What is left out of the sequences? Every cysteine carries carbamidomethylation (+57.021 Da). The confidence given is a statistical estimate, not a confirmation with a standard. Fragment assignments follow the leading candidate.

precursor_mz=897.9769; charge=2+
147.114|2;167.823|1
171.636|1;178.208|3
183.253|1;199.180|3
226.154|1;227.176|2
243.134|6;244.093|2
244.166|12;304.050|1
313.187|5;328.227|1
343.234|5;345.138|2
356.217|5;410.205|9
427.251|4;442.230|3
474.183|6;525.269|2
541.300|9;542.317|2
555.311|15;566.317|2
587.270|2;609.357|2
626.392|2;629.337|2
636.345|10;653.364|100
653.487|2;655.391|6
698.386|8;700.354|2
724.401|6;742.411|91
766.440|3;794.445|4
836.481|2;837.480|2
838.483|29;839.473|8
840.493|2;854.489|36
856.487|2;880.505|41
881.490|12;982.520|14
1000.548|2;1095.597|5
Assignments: {"147.114": "y_1 +K", "244.166": "y_2 +P", "653.364": "y_6", "766.440": "y_7 +I", "982.520": "y_9 +DT", "1095.597": "y_10 +I", "227.176": "b_2 +LI", "328.227": "b_3 +T", "700.354": "b_6 +ENE", "226.154": "y_2-H2O", "442.230": "y_4-NH3", "636.345": "y_6-NH3", "199.180": "a_2", "410.205": "int. PPTN", "474.183": "int. TENE"}
Leading candidate: LITENEIDTIPPTNPK
Certainty: near certain
Other possibilities: none close
Mods: none
Monoisotopic mass: 1793.9411 Da
Precursor error: -1.0 ppm
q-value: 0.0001
From protein: Uncharacterized protein LOC113497167 isoform X1 (LOC113497167, A0A7E5VVL1)
Measured neutral mass: 1793.939 Da
Residues the ladder does not order: E4-E6, D8-T9, P11-N14

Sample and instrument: The study's record names Spodoptera frugiperda and Trichoplusia ni. Experimental condition: strain: High Five; material: cells; extract: tryptic peptides, high pH reversed-phase prefractionated; method: MaxQuant Andromeda peak list, HCD FTMS. The proteins had been digested by trypsin. The peak lists were processed by MaxQuant, which moves fragments of known charge to their 1+ m/z.